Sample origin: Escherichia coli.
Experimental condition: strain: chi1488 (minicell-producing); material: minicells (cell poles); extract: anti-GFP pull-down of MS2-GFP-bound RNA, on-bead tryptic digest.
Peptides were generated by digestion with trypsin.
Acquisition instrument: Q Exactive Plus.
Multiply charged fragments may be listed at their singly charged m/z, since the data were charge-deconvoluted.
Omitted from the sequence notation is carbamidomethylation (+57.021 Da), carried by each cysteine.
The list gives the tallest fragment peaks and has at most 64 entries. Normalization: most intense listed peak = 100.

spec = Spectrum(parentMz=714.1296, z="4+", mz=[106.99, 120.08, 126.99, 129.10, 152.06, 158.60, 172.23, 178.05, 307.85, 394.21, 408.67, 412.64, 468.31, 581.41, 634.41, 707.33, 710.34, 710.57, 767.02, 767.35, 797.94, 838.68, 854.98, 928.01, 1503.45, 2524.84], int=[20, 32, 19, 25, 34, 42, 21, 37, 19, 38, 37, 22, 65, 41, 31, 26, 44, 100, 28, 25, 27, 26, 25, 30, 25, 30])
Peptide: GASKGEGLGNQFLTNIRETEAIGHVVR
Assignment confidence: 60%
Runners-up: none
Peak labels: imm. F = 120.08, y_14++ = 797.94, y_16++ = 928.01